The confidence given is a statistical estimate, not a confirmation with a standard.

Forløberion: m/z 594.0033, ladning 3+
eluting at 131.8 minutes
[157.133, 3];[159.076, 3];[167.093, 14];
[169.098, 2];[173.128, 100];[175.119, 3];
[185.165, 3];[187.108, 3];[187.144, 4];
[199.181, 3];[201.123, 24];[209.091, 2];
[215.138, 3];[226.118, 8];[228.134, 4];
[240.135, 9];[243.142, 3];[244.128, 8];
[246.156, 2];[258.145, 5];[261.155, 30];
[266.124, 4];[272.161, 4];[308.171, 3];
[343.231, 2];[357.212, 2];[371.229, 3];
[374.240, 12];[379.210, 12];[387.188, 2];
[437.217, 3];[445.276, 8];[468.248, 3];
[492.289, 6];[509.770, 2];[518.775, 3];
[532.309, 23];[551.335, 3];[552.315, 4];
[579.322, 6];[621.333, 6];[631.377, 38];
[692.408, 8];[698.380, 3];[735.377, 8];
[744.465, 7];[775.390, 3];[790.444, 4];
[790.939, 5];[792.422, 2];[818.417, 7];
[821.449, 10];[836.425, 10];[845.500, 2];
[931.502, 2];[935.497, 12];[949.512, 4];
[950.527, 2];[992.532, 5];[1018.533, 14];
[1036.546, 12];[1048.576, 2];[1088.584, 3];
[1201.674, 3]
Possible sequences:
  [Carbamidomethyl]-TVLAHLENTIVSALNK, probability 0.35
  TVLAH[Carbamidomethyl]LENTIVSALNK, probability 0.35
Localization is not certain.
Measured neutral mass: 1778.988 Da
Peaks accounted for, taking the likeliest candidate: b1 159.076, int(VS-H2O) 169.098, int(VS) 187.108, int(TI-CO) 187.144, int(TI) 215.138, int(LN) 228.134, b2-H2O 240.135, y2-NH3 244.128, b2 258.145, y2 261.155, int(SAL) 272.161, a3 343.231, y3-NH3 357.212, b3 371.229, y3 374.240, y4 445.276, b8 2+ 468.248, b9-H2O 2+ 509.770, b9 2+ 518.775, y5 532.309, b5 579.322, y6 631.377, b6 692.408, y7 744.465, b7 821.449, y8 845.500, b8 935.497, b9-H2O 1018.533, b9 1036.546, y10 1088.584, y11 1201.674

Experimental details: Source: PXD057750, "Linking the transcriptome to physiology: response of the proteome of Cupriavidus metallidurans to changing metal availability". Organism: Cupriavidus metallidurans CH34. Sample details: medium: Tris-buffered mineral salt medium with sodium gluconate. Digestion: trypsin. Spectra from Orbitrap Exploris 480, fragmentation method HCD.